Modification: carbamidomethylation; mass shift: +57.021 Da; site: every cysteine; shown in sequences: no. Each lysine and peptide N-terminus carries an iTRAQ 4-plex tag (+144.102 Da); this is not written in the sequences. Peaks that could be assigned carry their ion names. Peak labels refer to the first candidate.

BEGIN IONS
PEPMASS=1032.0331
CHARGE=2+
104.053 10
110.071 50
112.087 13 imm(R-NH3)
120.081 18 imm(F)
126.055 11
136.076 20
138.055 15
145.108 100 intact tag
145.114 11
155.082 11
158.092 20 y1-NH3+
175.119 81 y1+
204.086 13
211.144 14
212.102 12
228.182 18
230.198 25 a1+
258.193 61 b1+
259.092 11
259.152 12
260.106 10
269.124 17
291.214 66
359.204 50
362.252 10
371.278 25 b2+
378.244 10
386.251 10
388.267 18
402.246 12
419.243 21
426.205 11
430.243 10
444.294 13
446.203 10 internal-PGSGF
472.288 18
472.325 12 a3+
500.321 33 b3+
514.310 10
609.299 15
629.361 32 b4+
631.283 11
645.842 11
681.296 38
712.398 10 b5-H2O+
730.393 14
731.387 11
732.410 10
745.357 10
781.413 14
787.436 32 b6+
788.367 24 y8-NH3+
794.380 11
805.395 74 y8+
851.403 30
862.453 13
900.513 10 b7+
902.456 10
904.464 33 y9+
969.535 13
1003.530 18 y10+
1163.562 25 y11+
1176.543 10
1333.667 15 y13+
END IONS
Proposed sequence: LLEETGICVVPGSGFGQR
Confidence in the match: 99%
Monoisotopic mass: 2062.0639 Da
Error: -5.9 ppm
Intensity explained: 48%
Bonds covered: 11 of 17
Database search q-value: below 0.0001
Protein: Alanine aminotransferase 2 (Gpt2, Q8BGT5)
Protein positions: 469-486
Species: Mus musculus
Observed mass: 2062.052 Da

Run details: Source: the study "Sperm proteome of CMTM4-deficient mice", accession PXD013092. The sample was prepared from Mus musculus. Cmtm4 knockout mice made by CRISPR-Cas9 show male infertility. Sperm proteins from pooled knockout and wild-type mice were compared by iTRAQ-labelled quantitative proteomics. Sample conditions: material: sperm; itraq mix: Cmtm4 knockout and wild type. Cleavage enzyme: trypsin. Source instrument: Q Exactive.